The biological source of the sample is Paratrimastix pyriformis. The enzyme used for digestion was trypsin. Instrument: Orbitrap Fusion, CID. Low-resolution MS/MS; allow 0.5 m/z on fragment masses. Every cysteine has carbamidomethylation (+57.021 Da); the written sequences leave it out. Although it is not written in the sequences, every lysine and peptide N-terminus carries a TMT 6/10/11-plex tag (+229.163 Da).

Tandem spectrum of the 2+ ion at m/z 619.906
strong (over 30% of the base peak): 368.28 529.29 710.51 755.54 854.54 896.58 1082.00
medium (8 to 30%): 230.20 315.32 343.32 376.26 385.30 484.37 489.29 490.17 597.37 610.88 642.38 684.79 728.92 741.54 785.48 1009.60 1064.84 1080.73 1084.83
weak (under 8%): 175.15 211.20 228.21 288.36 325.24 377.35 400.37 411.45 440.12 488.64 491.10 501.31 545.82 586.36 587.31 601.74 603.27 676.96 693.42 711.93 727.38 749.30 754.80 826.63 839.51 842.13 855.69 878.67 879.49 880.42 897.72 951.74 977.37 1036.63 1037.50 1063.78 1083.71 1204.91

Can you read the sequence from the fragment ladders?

The neutral mass is 1237.797 Da for the 2+ precursor at m/z 619.906.

Reading the y ions from the C-terminus, with water plus a proton (19.018) as the start:
y1 175.15: +156.13 = R
y2 288.36: +113.21 = L/I
y3 385.30: +96.94 = P
y4 484.37: +99.07 = V
y5 597.37: +113.00 = L/I
y6 710.51: +113.14 = L/I
y7 839.51: +129.00 = E
y8 896.58: +57.07 = G
Taking the last y ion from MH+ leaves 342.22 = L/I with the terminal +229.16

b ions: N-terminus first, starting mass one proton (1.007):
b1 343.32: +342.31 = L/I with the terminal +229.16
b2 400.37: +57.05 = G
b3 529.29: +128.92 = E
b4 642.38: +113.09 = L/I
b5 755.54: +113.16 = L/I
b6 854.54: +99.00 = V
b7 951.74: +97.20 = P
b8 1064.84: +113.10 = L/I
The whole peptide (MH+ - H2O) lies 155.95 above the last b ion, matching R

Result: LGELLVPLR, 1237.796 Da (calculated). The mass differences alone cannot distinguish L from I.

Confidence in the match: confident, 99%
Ions assigned: y1 = 175.15; y2 = 288.36; a1 = 315.32; b1 = 343.32; y3-NH3 = 368.28; y3 = 385.30; b2 = 400.37; y4 = 484.37; a3 = 501.31; b3 = 529.29; y5 = 597.37; precursor-H2O++ = 610.88; b4 = 642.38; y6-NH3 = 693.42; y6 = 710.51; b5 = 755.54; a6 = 826.63; y7 = 839.51; b6 = 854.54; b6 13C = 855.69; y8-H2O = 878.67; y8-NH3 = 879.49; y8 = 896.58; y8 13C = 897.72; b7 = 951.74; b8 = 1064.84